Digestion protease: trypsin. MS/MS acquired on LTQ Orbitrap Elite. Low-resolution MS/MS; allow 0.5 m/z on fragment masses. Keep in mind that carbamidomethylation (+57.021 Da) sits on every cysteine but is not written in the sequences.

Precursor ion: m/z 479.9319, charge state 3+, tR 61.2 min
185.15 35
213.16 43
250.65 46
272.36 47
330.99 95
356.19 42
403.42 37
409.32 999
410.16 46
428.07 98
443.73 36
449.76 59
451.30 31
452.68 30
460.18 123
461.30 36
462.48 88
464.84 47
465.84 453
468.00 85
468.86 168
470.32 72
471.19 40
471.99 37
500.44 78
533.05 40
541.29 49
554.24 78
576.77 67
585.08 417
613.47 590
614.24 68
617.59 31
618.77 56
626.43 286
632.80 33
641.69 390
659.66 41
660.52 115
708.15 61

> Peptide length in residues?
12 amino acid residues.

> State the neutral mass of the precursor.
The value is 1436.774 Da, the product of (m/z − 1.00728) and 3.

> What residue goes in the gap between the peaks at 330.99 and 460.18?
Observed difference: 129.19. Matching residue: glutamate (E). Residue mass: 129.04.

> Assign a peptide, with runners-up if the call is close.
  (+43.01)-IISKIENHEGVR (confidence 85%)

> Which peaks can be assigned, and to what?
330.99 -> y3, 460.18 -> y4, 356.19 -> y6++, 541.29 -> y9++, 585.08 -> y10++, 641.69 -> y11++, 428.07 -> y11+++, 461.30 -> y4 iso1

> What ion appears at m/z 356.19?
The peak at m/z 356.19 is the ion y6++, which here means the last 6 residues (NHEGVR), charge 2+.

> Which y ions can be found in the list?
y3, y4, y6, y9, y10 and y11.

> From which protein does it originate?
Pyruvate kinase PKM (Pkm, P52480), residues 267 to 278.